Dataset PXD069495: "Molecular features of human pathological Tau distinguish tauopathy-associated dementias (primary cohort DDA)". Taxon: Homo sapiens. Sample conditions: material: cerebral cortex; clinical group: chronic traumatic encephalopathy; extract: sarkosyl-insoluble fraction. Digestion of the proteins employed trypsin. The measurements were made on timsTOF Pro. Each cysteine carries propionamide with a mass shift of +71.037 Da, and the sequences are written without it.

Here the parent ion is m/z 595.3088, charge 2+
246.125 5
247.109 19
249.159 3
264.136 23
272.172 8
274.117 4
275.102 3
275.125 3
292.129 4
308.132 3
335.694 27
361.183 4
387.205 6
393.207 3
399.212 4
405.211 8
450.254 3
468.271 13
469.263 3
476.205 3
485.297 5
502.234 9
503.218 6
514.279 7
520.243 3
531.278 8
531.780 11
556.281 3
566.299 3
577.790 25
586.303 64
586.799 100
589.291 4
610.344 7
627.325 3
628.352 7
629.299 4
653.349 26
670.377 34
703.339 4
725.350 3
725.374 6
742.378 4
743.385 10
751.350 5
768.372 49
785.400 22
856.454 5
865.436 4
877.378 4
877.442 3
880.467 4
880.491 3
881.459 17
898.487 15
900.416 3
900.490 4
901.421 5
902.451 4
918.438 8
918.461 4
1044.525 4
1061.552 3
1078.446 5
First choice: QYIDGQGRPR
Probability correct: 0.99
Competing matches: none
Modified residues: none | Elemental formula: C50H80N18O16 | Theoretical neutral mass: 1188.6000 Da | Precursor error: +2.6 ppm | Backbone bonds with an ion: 6 of 9 | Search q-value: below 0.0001 | Neutral mass: 1188.603 Da | Order taken from the database: G5-Q6, G7-R8, P9-R10
Matched peaks:
246.125 5 unknown
247.109 19 unknown
249.159 3 unknown
264.136 23 a2
272.172 8 y2
274.117 4 b2-H2O
275.102 3 b2-NH3
275.125 3 unknown
292.129 4 b2
308.132 3 unknown
335.694 27 y6^2+
361.183 4 unknown
387.205 6 b3-H2O
393.207 3 y7^2+
399.212 4 GQGR internal
405.211 8 b3
450.254 3 unknown
468.271 13 y4-NH3
469.263 3 unknown
476.205 3 unknown
485.297 5 y4
502.234 9 b4-H2O
503.218 6 b4-NH3
514.279 7 unknown
520.243 3 b4
531.278 8 y9^2+
531.780 11 unknown
556.281 3 unknown
566.299 3 unknown
577.790 25 unknown
586.303 64 precursor-H2O^2+
586.799 100 precursor-NH3^2+
589.291 4 unknown
610.344 7 unknown
627.325 3 unknown
628.352 7 unknown
629.299 4 unknown
653.349 26 y6-NH3
670.377 34 y6
703.339 4 unknown
725.350 3 unknown
725.374 6 unknown
742.378 4 unknown
743.385 10 unknown
751.350 5 unknown
768.372 49 y7-NH3
785.400 22 y7
856.454 5 unknown
865.436 4 unknown
877.378 4 unknown
877.442 3 unknown
880.467 4 y8-H2O
880.491 3 unknown
881.459 17 y8-NH3
898.487 15 y8
900.416 3 unknown
900.490 4 unknown
901.421 5 b8-NH3
902.451 4 unknown
918.438 8 b8
918.461 4 unknown
1044.525 4 y9-NH3
1061.552 3 y9
1078.446 5 unknown